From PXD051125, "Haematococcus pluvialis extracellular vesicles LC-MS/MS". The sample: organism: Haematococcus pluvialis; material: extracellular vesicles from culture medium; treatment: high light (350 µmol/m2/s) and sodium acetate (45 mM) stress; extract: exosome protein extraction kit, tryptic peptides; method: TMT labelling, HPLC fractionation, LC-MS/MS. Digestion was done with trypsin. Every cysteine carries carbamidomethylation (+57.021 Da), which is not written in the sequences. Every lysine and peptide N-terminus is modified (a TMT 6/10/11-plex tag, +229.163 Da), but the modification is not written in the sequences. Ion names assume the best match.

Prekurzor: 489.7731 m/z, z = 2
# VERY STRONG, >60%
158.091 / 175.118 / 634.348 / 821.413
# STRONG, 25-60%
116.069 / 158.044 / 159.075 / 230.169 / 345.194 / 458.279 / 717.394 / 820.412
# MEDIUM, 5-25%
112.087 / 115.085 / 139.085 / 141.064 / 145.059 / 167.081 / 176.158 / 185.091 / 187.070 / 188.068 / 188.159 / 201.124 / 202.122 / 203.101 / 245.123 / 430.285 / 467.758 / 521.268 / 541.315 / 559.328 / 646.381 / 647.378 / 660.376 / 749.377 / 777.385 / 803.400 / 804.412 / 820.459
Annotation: 175.118: y1, 521.268: y5, 634.348: y6, 345.194: b1, 458.279: b2, 559.328: b3, 660.376: b4, 717.394: b5, 158.091: y1-NH3, 245.123: y2-NH3, 541.315: b3-H2O, 430.285: a2, 141.064: TG-H2O internal, 145.059: GS internal, 159.075: TG internal, 185.091: TT-H2O internal, 203.101: TT internal, 112.087: Imm-R-NH3, 230.169: cleaved tag
Proposed sequence: DITTGSR
Certainty: confident, 99%
Other contenders: none
Modified residues: only the fixed ones
Monoisotopic mass: 977.5345 Da
Share of listed intensity explained: 56%
Bond coverage: 6 of 6
From protein: PX domain-containing protein (HaLaN_12170, A0A699Z1F3)
Position in protein: 52-58
Measured neutral mass: 977.532 Da